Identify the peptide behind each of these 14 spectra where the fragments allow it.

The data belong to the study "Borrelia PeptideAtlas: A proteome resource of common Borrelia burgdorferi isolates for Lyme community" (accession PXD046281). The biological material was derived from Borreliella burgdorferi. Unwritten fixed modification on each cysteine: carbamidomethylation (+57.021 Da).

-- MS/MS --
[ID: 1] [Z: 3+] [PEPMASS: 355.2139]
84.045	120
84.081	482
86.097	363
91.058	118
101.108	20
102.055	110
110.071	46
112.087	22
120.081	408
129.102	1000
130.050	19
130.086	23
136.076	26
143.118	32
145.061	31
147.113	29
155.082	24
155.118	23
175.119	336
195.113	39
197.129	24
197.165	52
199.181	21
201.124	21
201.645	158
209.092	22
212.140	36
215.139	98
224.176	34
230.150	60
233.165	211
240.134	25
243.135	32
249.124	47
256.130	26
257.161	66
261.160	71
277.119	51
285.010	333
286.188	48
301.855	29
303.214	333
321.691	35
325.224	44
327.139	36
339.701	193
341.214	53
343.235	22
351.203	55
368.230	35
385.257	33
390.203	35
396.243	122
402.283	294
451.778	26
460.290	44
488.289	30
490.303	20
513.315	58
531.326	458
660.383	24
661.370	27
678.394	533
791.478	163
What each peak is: y1 +R 175.119 | y2 +K 303.214 | y3 +V 402.283 | y3^2+ 201.645 | y4 +E 531.326 | y5 +F 678.394 | y5^2+ 339.701 | y6 +L 791.478 | y6^2+ 396.243 | y7^2+ +K 460.290 | y2-NH3 286.188 | y4-H2O 513.315 | y4-H2O^2+ 257.161 | y5-H2O 660.383 | y7-NH3^2+ 451.778 | int LF-CO 233.165 | int FE-CO 249.124 | int LF 261.160 | int FE 277.119 | int LFE 390.203 | imm(E-H2O) 84.045 | imm(K-NH3) 84.081 | imm(L/I) 86.097 | imm(K) 101.108 | imm(E) 102.055 | imm(R-NH3) 112.087 | imm(F) 120.081
Best hit: [Acetyl]-TKLFEVKR at M+1 [good]
Observed mass: 1062.620 Da (M+1 peak)

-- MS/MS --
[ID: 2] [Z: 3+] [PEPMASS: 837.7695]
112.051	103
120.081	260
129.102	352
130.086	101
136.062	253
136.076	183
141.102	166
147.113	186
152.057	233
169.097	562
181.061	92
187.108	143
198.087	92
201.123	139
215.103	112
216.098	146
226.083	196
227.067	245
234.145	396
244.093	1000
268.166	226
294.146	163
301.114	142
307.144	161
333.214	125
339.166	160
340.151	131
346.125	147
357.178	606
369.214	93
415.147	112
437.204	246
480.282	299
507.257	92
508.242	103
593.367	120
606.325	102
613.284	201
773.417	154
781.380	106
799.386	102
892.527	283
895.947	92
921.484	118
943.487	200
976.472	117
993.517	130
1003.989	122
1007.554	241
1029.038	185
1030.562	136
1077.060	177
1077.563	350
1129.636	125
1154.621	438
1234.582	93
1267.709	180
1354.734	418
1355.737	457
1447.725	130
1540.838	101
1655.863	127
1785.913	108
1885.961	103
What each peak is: y1 +K 147.113 | y2 +S 234.145 | y3 +V 333.214 | y4 +F 480.282 | y5 +I 593.367 | y8 +GNK 892.527 | y9 +N[Deamidated] 1007.554 | y10 +F 1154.621 | y11 +L 1267.709 | y12 +S 1354.734 | y14 +SV 1540.838 | y15 +D 1655.863 | y17 +TE 1885.961 | y17^2+ 943.487 | y20^2+ +PAV 1077.060 | b2 +QD 244.093 | b3 +L 357.178 | y1-H2O 129.102 | y1-NH3 130.086 | b2-H2O 226.083 | b2-NH3 227.067 | b3-H2O 339.166 | b3-NH3 340.151 | b4-NH3 437.204 | b5-H2O 507.257 | b5-NH3 508.242 | b6-H2O 606.325 | a2 216.098 | int PA-CO 141.102 | int PA 169.097 | int SV 187.108 | int VT 201.123 | int PAV 268.166 | int TED 346.125 | int PAVT 369.214 | int PAVTED 613.284 | imm(F) 120.081 | y20^2+ isotope 1077.563 | y12 isotope 1355.737
Best hit: QDLPAVTEDSVSLFN[Deamidated]GNKIFVSK at M+2 [firm]
Observed mass: 2510.287 Da (M+2 peak)

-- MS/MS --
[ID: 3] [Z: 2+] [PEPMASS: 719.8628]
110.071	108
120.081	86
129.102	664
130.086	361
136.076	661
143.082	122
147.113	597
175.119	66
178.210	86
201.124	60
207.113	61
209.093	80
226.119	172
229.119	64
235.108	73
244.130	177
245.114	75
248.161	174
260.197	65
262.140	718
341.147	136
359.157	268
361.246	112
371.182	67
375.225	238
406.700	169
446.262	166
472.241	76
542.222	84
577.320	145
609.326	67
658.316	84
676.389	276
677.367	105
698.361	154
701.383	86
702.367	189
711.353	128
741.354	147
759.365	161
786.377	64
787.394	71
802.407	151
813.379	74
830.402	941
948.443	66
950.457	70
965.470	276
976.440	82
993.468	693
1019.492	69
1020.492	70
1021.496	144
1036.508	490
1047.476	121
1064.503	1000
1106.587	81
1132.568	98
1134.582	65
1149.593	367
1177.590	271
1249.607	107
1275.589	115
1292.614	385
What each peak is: nothing assigned
Best hit: no confident match
Observed mass: 1437.711 Da

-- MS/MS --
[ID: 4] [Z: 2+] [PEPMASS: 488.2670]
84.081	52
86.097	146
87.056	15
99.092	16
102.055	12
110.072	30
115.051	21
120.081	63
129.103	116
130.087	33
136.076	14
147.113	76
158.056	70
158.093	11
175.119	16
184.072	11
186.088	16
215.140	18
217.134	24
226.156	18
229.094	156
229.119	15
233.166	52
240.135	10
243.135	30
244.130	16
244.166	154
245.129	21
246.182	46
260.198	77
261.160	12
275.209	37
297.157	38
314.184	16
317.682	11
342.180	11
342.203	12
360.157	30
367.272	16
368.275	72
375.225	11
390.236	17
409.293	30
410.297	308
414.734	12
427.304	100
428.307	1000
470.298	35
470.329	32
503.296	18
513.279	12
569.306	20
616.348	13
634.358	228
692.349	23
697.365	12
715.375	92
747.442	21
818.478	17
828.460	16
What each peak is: y1 +K 147.113 | y2 +K 275.209 | y3 +D 390.236 | y5 +PF 634.358 | y5^2+ 317.682 | y6 +I 747.442 | y7 +A 818.478 | y1-H2O 129.103 | y1-NH3 130.087 | y5-H2O 616.348 | imm(K-NH3) 84.081 | imm(L/I) 86.097 | imm(F) 120.081
Best hit: [Acetyl]-N[Deamidated]AIPFDKK [tentative]; else [Acetyl]-NAIPFDKK at M+1 [tentative]
A deamidated peptide is hard to tell from a heavier isotope of the unmodified one.
Observed mass: 974.519 Da

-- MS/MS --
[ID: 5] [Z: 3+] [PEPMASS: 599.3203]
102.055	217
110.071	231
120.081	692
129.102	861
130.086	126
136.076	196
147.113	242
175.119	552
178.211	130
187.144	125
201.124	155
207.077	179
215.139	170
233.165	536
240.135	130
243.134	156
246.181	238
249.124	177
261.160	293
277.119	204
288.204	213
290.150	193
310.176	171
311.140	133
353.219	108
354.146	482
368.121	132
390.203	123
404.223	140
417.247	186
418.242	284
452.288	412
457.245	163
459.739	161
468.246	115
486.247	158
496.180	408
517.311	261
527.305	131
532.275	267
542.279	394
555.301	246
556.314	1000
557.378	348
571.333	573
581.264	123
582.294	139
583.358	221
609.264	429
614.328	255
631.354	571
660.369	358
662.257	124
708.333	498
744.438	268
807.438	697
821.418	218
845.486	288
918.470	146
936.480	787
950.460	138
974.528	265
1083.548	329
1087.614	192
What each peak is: y1 +R 175.119 | y2 +D 290.150 | y3 +K 418.242 | y4 +V 517.311 | y5 +N 631.354 | y6 +L 744.438 | y7 +T 845.486 | y8 +E 974.528 | y9 +L 1087.614 | b3 +N[Deamidated]DH 368.121 | b4 +Q 496.180 | b5 +I 609.264 | b6 +V 708.333 | b7 +L 821.418 | b8 +E 950.460 | y5-NH3 614.328 | a5 581.264 | int NVKD 457.245 | imm(E) 102.055 | imm(H) 110.071
Best hit: N[Deamidated]DHQIVLETLNVKDR at M+1 [firm]
Observed mass: 1794.939 Da (M+1 peak)

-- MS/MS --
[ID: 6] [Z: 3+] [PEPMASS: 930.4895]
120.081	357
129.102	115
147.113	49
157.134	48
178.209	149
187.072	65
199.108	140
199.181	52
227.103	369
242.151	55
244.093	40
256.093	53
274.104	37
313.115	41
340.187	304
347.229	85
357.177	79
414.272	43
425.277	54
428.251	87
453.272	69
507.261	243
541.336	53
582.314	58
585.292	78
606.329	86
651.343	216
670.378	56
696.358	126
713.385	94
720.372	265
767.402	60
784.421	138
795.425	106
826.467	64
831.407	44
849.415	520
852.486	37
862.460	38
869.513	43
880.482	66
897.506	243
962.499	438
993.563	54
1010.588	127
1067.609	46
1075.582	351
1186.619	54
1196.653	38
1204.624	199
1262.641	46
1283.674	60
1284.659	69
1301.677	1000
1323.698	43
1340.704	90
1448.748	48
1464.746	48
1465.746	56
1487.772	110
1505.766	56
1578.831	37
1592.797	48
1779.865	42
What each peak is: y1 +K 147.113 | y3 +SL 347.229 | y4 +C 507.261 | y5 +V 606.329 | y6 +N 720.372 | y7 +E 849.415 | y8 +I 962.499 | y9 +L 1075.582 | y10 +E 1204.624 | y11 +P 1301.677 | y11^2+ 651.343 | y12 +F 1448.748 | y13 +G 1505.766 | y14 +S 1592.797 | b4 428.251 | b5 +I 541.336 | b6 +E 670.378 | b7 +N 784.421 | b8 +L 897.506 | b9 +I 1010.588 | b10 +G 1067.609 | b11 +E 1196.653 | b12 +S 1283.674 | b13 +G 1340.704 | b14 +F 1487.772 | y1-H2O 129.102 | y7-H2O 831.407 | y10-H2O 1186.619 | y11-NH3 1284.659 | b8-NH3 880.482 | b9-NH3 993.563 | a2 157.134 | a8 869.513 | int GE 187.072 | int PE-CO 199.108 | int PE 227.103 | int EN 244.093 | int GES-H2O 256.093 | int GES 274.104 | int PEL 340.187 | int IEN 357.177 | int PELI 453.272 | int PELIE 582.314 | int PELIEN 696.358 | imm(F) 120.081
Best hit: AIKDIENLIGESGFPELIENVCSLK at M+1 [firm]
Observed mass: 2788.447 Da (M+1 peak)

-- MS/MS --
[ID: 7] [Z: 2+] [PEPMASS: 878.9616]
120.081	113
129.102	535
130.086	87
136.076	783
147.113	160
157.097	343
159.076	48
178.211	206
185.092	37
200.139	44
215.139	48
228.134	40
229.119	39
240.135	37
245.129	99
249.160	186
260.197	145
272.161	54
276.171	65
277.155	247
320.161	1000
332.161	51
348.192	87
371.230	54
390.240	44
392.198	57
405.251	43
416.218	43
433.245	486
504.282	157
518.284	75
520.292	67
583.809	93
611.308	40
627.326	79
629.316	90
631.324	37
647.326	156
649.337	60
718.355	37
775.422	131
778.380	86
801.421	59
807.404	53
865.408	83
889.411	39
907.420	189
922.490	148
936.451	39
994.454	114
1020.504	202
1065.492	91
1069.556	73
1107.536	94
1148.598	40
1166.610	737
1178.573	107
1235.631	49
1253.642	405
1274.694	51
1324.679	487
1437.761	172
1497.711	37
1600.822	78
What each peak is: y1 +K 147.113 | y2 +I 260.197 | y4 +EE 518.284 | y5 +E 647.326 | y6 +K 775.422 | y7 +F 922.490 | y8 +F 1069.556 | y9 +P 1166.610 | y9^2+ 583.809 | y10 +S 1253.642 | y10^2+ 627.326 | y11 +A 1324.679 | y12 +L 1437.761 | y13 +Y 1600.822 | y1-H2O 129.102 | y1-NH3 130.086 | y3-H2O 371.230 | y5-H2O 629.316 | y9-H2O 1148.598 | y10-H2O 1235.631 | b10-NH3^2+ 611.308 | int SP-CO 157.097 | int AS 159.076 | int SP 185.092 | int PF 245.129 | int YL-CO 249.160 | int LAS 272.161 | int FK 276.171 | int YL 277.155 | int SPF 332.161 | int YLA 348.192 | int PFF 392.198 | int PFFK 520.292 | int PFFKE 649.337 | int PFFKEE 778.380 | imm(F) 120.081 | imm(Y) 136.076
Best hit: [Acetyl]-IYLASPFFKEEEIK at M+1 [firm]
Observed mass: 1755.909 Da (M+1 peak)

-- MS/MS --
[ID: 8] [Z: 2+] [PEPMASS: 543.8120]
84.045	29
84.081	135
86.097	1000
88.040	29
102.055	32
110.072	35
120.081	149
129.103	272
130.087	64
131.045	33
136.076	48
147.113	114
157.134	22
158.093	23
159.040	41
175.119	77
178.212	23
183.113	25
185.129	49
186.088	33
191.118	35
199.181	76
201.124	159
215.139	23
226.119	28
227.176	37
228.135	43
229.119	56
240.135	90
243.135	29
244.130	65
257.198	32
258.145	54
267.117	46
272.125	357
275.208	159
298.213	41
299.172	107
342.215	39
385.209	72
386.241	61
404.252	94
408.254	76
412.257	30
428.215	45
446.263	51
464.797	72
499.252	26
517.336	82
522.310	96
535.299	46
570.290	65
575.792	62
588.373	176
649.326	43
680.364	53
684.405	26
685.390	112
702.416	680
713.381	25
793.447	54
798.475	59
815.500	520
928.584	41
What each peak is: y1 +K 147.113 | y2 +K 275.208 | y3 +E 404.252 | y6 +ALN 702.416 | b3 +[Acetyl]-KN[Deamidated]V 385.209 | y1-H2O 129.103 | y1-NH3 130.087 | y2-H2O 257.198 | y3-H2O 386.241 | y6-H2O 684.405 | y6-NH3 685.390 | a2 258.145 | precursor-NH3^2+ 535.299 | int ALN 299.172 | int ALNE 428.215 | imm(E-H2O) 84.045 | imm(K-NH3) 84.081 | imm(L/I) 86.097 | imm(E) 102.055
Best hit: [Acetyl]-KN[Deamidated]VALNEKK [good]; else [Acetyl]-KN[Deamidated]VANLEKK [speculative]
Two adjacent residues could be the other way round.
Mass error: +1.3 ppm | Observed mass: 1085.609 Da

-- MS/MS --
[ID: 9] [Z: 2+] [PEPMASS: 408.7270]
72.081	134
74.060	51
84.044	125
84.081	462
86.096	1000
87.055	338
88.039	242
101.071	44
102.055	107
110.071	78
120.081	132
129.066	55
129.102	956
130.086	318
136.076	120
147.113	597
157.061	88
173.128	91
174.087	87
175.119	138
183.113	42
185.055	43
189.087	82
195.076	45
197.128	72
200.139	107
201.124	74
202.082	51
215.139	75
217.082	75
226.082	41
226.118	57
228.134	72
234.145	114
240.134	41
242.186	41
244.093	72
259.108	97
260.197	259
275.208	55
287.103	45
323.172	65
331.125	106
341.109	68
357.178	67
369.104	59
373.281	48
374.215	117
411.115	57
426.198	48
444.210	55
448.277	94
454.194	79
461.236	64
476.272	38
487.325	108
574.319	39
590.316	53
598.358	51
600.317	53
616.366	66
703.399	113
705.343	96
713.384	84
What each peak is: y1 +K 147.113 | y2 +I 260.197 | y3 +I 373.281 | y4 +N 487.325 | y5 +E 616.366 | y6 +S 703.399 | y1-H2O 129.102 | y1-NH3 130.086 | y2-H2O 242.186 | y5-H2O 598.358 | a1 84.044 | int SEN 331.125 | int ENI 357.178 | int SENI 444.210 | imm(K-NH3) 84.081 | imm(L/I) 86.096 | imm(N) 87.055 | imm(E) 102.055
Best hit: [Glu->pyro-Glu]-ESENIIK at M+2 [good]
Observed mass: 815.439 Da (M+2 peak)

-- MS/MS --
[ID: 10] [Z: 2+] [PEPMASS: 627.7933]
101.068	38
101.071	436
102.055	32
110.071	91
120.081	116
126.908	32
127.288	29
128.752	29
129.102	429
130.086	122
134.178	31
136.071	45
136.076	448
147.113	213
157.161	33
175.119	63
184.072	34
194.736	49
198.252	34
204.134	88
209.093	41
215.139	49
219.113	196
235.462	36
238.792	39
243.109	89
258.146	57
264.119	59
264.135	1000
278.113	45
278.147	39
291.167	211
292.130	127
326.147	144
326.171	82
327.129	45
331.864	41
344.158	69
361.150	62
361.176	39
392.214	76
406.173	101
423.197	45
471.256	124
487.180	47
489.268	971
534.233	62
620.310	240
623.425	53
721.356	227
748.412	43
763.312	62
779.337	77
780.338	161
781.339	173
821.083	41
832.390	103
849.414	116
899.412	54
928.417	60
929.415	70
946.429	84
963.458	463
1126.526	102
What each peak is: nothing assigned
Best hit: no confident match
Observed mass: 1253.572 Da

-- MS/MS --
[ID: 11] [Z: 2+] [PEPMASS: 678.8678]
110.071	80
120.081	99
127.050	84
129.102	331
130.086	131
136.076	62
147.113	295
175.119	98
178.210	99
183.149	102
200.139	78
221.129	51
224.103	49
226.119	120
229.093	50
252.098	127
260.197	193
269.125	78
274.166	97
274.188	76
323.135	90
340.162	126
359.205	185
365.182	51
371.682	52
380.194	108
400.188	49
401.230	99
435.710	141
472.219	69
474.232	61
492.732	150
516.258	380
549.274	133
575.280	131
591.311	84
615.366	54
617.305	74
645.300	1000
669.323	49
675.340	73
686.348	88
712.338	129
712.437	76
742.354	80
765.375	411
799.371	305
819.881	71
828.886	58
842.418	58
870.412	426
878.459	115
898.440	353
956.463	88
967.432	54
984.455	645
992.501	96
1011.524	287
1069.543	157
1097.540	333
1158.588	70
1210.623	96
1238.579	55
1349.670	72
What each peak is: nothing assigned
Best hit: none found
Observed mass: 1355.721 Da

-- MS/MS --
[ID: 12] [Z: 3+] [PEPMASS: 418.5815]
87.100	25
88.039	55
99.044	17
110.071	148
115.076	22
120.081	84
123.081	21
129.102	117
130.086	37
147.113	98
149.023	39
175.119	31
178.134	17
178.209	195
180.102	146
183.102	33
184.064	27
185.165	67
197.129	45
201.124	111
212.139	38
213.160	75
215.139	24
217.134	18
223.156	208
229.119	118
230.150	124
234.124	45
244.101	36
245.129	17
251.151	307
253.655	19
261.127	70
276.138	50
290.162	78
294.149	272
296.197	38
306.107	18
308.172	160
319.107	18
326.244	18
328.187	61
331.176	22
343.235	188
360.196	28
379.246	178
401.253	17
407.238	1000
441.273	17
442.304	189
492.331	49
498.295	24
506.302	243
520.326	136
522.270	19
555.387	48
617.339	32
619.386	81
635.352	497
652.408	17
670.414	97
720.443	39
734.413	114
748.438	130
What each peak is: y1 +K 147.113 | y2 +M[Oxidation] 294.149 | y4 +VL 506.302 | y4^2+ 253.655 | y5 +L 619.386 | y6 +D 734.413 | b2 +HI 251.151 | b3 +G 308.172 | b4 +V 407.238 | b5 +I 520.326 | b6 +D 635.352 | b7 +L 748.438 | y1-H2O 129.102 | y1-NH3 130.086 | y2-CH4SO 230.150 | y2-H2O 276.138 | y3-CH4SO 343.235 | y4-CH4SO 442.304 | y5-CH4SO 555.387 | y6-CH4SO 670.414 | b3-H2O 290.162 | b6-H2O 617.339 | a2 223.156 | a4 379.246 | a5 492.331 | a7 720.443 | int VI-CO 185.165 | int ID-CO 201.124 | int VI 213.160 | int ID 229.119 | int LM[Oxidation] 261.127 | int LVL 326.244 | int VID 328.187 | int VLM[Oxidation] 360.196 | int VIDL 441.273 | imm(D) 88.039 | imm(H) 110.071
Best hit: HIGVIDLVLM[Oxidation]K [firm]
Mass error: +1.1 ppm | Observed mass: 1252.723 Da

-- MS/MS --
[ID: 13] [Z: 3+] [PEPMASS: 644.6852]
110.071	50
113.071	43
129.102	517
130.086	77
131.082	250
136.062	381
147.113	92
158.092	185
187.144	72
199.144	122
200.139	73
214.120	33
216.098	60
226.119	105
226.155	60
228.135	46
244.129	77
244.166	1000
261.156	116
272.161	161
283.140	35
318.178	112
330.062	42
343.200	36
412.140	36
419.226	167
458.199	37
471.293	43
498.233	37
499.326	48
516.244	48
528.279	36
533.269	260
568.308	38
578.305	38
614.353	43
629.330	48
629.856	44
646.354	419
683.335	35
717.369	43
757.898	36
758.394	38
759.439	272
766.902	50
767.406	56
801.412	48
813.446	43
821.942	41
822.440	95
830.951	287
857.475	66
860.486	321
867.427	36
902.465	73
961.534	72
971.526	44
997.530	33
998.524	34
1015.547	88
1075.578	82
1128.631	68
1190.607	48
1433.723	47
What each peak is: nothing assigned
Best hit: unknown
Observed mass: 1931.034 Da

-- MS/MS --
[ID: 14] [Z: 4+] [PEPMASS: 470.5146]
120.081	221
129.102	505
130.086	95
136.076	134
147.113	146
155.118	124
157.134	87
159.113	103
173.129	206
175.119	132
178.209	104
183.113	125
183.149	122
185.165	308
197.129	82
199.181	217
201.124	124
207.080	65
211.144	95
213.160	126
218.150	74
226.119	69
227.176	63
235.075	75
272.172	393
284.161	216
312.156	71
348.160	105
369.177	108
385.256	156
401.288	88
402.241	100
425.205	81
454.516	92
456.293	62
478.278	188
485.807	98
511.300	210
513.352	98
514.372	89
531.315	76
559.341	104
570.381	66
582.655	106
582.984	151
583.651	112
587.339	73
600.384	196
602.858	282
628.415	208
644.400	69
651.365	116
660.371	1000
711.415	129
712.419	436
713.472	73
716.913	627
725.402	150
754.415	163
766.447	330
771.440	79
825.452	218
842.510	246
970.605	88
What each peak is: y1 +R 175.119 | y2 +P 272.172 | y3 +I 385.256 | y4 +K 513.352 | y5 +S 600.384 | y6 +I 713.472 | y7 +E 842.510 | y8 +K 970.605 | y8^2+ 485.807 | y9^2+ +F 559.341 | y10^2+ +S 602.858 | y10^3+ 402.241 | y11^2+ +D 660.371 | y12^2+ +I 716.913 | y12^3+ 478.278 | y13^2+ +V 766.447 | y13^3+ 511.300 | b2 +M[Oxidation]S 235.075 | b3 +I 348.160 | y11-H2O^2+ 651.365 | b3-CH4SO 284.161 | a2 207.080 | precursor-CH4SO^4+ 454.516 | int SI-CO 173.129 | int SI-H2O 183.113 | int IP-CO 183.149 | int IV-CO 185.165 | int SI 201.124 | int IP 211.144 | int IV 213.160 | imm(F) 120.081
Best hit: M[Oxidation]SIVIDSFKEISKIPR [firm]
Mass error: +0.4 ppm | Observed mass: 1878.029 Da